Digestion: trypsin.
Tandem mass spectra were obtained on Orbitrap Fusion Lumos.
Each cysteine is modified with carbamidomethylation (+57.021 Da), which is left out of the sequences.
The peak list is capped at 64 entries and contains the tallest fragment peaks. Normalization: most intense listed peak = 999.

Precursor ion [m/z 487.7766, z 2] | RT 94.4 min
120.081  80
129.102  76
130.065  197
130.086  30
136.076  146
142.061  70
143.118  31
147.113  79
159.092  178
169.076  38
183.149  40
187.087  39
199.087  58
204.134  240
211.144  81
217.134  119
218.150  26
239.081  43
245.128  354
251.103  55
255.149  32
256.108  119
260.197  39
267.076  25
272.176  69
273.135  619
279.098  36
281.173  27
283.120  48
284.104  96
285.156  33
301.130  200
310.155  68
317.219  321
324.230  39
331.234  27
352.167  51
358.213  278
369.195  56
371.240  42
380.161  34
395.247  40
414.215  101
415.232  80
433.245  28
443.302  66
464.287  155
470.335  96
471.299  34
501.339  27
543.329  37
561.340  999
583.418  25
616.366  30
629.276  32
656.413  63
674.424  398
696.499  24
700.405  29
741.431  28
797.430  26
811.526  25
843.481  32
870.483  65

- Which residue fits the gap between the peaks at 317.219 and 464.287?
  Peak-to-peak difference 147.068; matches phenylalanine (F), residue mass 147.068.

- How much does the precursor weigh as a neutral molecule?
  973.539 Da, from (m/z − 1.00728) × 2.

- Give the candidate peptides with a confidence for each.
  1. NWLPFIGK	99%

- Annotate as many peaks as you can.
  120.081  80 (immonium F)
129.102  76 (y1-18)
130.065  197 (?)
130.086  30 (y1-17)
136.076  146 (?)
142.061  70 (?)
143.118  31 (?)
147.113  79 (y1)
159.092  178 (immonium W)
169.076  38 (?)
183.149  40 (int(LP-28))
187.087  39 (?)
199.087  58 (?)
204.134  240 (y2)
211.144  81 (int(LP))
217.134  119 (int(PF-28))
218.150  26 (?)
239.081  43 (?)
245.128  354 (int(PF))
251.103  55 (?)
255.149  32 (?)
256.108  119 (?)
260.197  39 (?)
267.076  25 (?)
272.176  69 (?)
273.135  619 (a2)
279.098  36 (?)
281.173  27 (y5^2)
283.120  48 (b2-18)
284.104  96 (b2-17)
285.156  33 (?)
301.130  200 (b2)
310.155  68 (?)
317.219  321 (y3)
324.230  39 (?)
331.234  27 (?)
352.167  51 (?)
358.213  278 (int(LPF))
369.195  56 (?)
371.240  42 (?)
380.161  34 (?)
395.247  40 (?)
414.215  101 (b3)
415.232  80 (int(PFIG))
433.245  28 (?)
443.302  66 (?)
464.287  155 (y4)
470.335  96 (?)
471.299  34 (int(LPFI))
501.339  27 (?)
543.329  37 (?)
561.340  999 (y5)
583.418  25 (?)
616.366  30 (?)
629.276  32 (?)
656.413  63 (?)
674.424  398 (y6)
696.499  24 (?)
700.405  29 (?)
741.431  28 (?)
797.430  26 (?)
811.526  25 (?)
843.481  32 (y7-17)
870.483  65 (?)
Probable second peptide in the scan: YDLLPILK (2+), giving 260.197 [y2], 279.098 [b2], 470.335 [y4], 583.418 [y5], 696.499 [y6], 811.526 [y7]